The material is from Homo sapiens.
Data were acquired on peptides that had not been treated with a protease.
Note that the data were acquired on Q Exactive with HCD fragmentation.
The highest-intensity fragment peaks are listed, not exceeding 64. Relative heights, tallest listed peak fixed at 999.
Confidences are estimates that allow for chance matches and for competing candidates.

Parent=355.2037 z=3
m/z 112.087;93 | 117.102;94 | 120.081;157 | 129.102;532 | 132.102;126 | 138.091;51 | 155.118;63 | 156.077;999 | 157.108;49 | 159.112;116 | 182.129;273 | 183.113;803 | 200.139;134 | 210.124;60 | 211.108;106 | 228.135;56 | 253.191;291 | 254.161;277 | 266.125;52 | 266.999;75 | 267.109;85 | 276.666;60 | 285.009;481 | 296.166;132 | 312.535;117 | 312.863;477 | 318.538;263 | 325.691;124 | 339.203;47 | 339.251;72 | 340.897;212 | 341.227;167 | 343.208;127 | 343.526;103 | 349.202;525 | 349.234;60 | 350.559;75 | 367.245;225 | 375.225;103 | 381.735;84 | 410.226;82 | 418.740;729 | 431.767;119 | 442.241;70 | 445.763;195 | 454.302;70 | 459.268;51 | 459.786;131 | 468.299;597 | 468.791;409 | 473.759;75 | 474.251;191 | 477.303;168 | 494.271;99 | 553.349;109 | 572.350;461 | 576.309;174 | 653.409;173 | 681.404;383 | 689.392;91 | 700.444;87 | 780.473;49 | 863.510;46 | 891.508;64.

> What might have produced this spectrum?
QVSVRPLQH, probability 99%

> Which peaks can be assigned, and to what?
y1 (156.08) | y7^2 (418.74) | prec-H2O^3 (349.20) | int(RPL) (367.25) | b8-H2O^2 (445.76) | a2 (200.14) | int(SVR) (343.21) | y5^2 (325.69) | b2-NH3 (211.11) | y6^2 (375.23) | y4 (494.27) | imm. R-NH3 (112.09) | y2-NH3 (267.11) | b7-H2O^2 (381.74) | y7-NH3^2 (410.23) | b8-NH3 (891.51) | b2-H2O (210.12) | b5-H2O^2 (276.67) | b2 (228.14) | y2-H2O (266.13) | y8-H2O^2 (459.27) | b7 (780.47) | int(PLQ) (339.20)

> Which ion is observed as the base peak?
The peak at m/z 156.077 belongs to y1, i.e. the last residue (H), charge 1+.

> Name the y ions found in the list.
y1, y4, y5, y6 and y7.

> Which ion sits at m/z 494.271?
At m/z 494.271 the ion is y4, which denotes the last 4 residues (PLQH), charge 1+.